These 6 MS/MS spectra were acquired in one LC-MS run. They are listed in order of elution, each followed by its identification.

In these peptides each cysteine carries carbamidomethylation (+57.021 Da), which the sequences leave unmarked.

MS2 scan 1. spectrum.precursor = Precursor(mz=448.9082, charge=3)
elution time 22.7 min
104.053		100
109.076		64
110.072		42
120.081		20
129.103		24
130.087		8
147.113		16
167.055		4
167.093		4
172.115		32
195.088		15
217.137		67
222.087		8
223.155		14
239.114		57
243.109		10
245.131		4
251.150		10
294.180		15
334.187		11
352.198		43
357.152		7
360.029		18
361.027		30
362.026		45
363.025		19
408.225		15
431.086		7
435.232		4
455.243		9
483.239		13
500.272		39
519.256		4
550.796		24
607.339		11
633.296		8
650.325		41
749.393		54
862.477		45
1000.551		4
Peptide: MITHIVNQNFK
Confidence in the match: secure
Explained intensity: 74% | Observed mass: 1343.703 Da
Ions assigned:
y1	147.113
y2	294.180
y3	408.225
y5	650.325
y6	749.393
y7	862.477
y8^2	500.272
y9^2	550.796
y10^2	607.339
b2	245.131
b4	483.239
y1-18	129.103
y1-17	130.087
y4-17	519.256
y5-17	633.296
a2	217.137
a4	455.243
internal HI-28	223.155
internal TH	239.114
internal NQ	243.109
internal HI	251.150
internal ITH-18	334.187
internal ITH	352.198
internal NQN	357.152
imm. M	104.053
imm. H	110.072
imm. F	120.081

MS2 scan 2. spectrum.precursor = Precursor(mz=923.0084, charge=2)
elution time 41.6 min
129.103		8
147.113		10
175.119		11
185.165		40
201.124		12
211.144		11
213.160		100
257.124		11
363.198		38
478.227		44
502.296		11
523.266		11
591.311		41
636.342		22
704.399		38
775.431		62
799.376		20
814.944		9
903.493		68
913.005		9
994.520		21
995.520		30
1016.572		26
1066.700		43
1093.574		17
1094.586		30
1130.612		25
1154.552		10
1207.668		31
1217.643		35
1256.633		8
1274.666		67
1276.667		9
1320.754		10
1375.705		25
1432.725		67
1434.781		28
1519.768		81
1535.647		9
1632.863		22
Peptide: VLISGTGSNLQALIDSTR
Confidence in the match: secure
Explained intensity: 69% | Observed mass: 1844.002 Da
Ions assigned:
y1	175.119
y3	363.198
y4	478.227
y5	591.311
y6	704.399
y7	775.431
y8	903.493
y9	1016.572
y10	1130.612
y11	1217.643
y12	1274.666
y13	1375.705
y14	1432.725
y15	1519.768
y16	1632.863
b2	213.160
a2	185.165
internal IS	201.124

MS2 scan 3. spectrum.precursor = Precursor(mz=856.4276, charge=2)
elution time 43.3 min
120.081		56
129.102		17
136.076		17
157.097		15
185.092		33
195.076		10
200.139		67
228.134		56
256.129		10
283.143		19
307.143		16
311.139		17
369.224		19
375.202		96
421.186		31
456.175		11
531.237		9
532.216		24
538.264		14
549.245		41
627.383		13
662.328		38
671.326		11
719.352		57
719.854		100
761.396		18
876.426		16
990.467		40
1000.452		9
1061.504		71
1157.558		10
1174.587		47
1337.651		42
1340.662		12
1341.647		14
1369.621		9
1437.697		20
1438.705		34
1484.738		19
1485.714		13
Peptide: NLFYLANDVIQNCK
Confidence in the match: secure
Explained intensity: 65% | Observed mass: 1710.841 Da
Ions assigned:
y2	307.143
y3	421.186
y4	549.245
y5	662.328
y6	761.396
y7	876.426
y8	990.467
y9	1061.504
y10	1174.587
y11	1337.651
b2	228.134
b3	375.202
b4	538.264
y1-18	129.102
y4-18	531.237
y4-17	532.216
y10-17	1157.558
a2	200.139
internal FY-28	283.143
internal FY	311.139
imm. F	120.081
imm. Y	136.076

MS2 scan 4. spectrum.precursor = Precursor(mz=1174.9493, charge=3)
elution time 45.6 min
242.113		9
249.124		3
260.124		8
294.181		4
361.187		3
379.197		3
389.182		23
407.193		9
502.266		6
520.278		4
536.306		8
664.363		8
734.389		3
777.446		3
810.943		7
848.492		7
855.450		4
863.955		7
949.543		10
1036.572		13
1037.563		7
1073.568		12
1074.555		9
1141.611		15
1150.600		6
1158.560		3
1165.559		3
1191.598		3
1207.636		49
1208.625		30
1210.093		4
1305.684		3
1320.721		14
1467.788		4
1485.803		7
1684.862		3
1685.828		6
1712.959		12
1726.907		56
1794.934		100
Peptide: NVKTAVCDIPPRGLKM(ox)SATFIGNSTAIQELFK
Confidence in the match: probable
Explained intensity: 46% | Observed mass: 3521.826 Da
Ions assigned:
y2	294.181
y4	536.306
y5	664.363
y6	777.446
y7	848.492
y8	949.543
y9	1036.572
y10	1150.600
y11	1207.636
y12	1320.721
y13	1467.788
y13^2	734.389
y16	1726.907
y16^2	863.955
y16-17^2	855.450
internal SAT-18	242.113
internal TF	249.124
internal SAT	260.124
internal SATF	407.193

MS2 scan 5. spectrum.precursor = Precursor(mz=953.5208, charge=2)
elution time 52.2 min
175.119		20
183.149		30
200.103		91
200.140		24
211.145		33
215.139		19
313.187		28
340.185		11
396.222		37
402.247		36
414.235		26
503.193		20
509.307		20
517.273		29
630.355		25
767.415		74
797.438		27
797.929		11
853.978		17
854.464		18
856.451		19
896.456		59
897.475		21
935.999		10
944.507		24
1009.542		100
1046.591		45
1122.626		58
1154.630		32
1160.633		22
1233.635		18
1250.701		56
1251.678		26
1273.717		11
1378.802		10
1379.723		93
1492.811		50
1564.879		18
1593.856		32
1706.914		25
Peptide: AQLTLEQILEHLDNLR
Confidence in the match: secure
Explained intensity: 65% | Observed mass: 1905.027 Da
Ions assigned:
y1	175.119
y3	402.247
y4	517.273
y5	630.355
y6	767.415
y7	896.456
y8	1009.542
y9	1122.626
y11	1379.723
y12	1492.811
y13	1593.856
y13^2	797.438
y14^2	853.978
b2	200.103
b3	313.187
b4	414.235
b4-18	396.222
b5-18	509.307
p-18^2	944.507
internal LT	215.139

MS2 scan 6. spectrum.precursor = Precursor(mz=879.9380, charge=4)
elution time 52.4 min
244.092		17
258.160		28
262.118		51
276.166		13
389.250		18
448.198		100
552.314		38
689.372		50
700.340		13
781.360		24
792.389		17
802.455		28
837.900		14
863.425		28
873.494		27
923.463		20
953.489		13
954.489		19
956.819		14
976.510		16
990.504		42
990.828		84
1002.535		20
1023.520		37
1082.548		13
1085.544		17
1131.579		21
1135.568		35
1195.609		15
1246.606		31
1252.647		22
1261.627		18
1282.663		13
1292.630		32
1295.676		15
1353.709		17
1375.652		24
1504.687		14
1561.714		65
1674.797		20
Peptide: NFWVTTFVNHPQVSALLGEEDEEALHYLTR selected as M+1
Confidence in the match: probable
Explained intensity: 60% | Observed mass: 3515.723 Da (M+1 peak)
Ions assigned:
y2	276.166
y3	389.250
y4	552.314
y5	689.372
y6	802.455
y7	873.494
y8	1002.535
y9	1131.579
y11	1375.652
y12	1504.687
y13	1561.714
y13^2	781.360
y14	1674.797
y14^2	837.900
y25^3	956.819
y27^3	1023.520
y28^3	1085.544
b2	262.118
b3	448.198
b10	1246.606
b20^2	1135.568

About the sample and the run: The specimen is from Homo sapiens. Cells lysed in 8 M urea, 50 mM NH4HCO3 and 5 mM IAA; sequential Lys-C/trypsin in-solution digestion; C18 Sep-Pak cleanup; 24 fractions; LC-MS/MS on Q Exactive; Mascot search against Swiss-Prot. Experimental condition: run type: fraction series; strain: Hep3B; material: cells; health: hepatocellular carcinoma; method: Q Exactive, data-dependent LC-MS/MS; fraction: fraction 16. Fragmentation technique: HCD.